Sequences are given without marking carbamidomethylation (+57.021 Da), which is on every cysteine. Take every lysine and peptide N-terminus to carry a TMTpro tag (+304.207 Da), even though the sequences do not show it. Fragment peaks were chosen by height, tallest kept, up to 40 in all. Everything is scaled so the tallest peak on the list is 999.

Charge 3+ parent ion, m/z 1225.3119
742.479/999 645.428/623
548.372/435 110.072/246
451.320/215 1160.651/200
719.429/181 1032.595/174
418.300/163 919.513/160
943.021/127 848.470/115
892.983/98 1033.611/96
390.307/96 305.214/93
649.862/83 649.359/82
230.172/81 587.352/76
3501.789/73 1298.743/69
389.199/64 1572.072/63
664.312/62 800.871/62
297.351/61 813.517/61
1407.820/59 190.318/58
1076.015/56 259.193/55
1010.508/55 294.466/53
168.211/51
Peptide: ISVDEALQHPYINVWYDPSEAEAPPPK - 0.99
PTMs: only the fixed ones | Chemical formula: C157[13C]14H255N35[15N]4O50 | Precursor error: +4.8 ppm | Cleavages seen: 13 of 26 | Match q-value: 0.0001 | Organism: Mus musculus
Marked peaks: 110.072 Imm-H, 305.214 intact tag, 390.307 a1, 418.300 b1, 451.320 y1, 548.372 y2, 645.428 y3, 649.359 b9(2+), 649.862 b9(2+) 13C, 719.429 b4, 742.479 y4, 813.517 y5, 848.470 b5, 892.983 b13(2+), 919.513 b6, 1032.595 b7, 1160.651 b8

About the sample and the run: The origin of the sample is Mus musculus. Sample conditions: material: medial prefrontal cortex. The digest was prepared with trypsin. For these measurements the instrument was Orbitrap Fusion Lumos.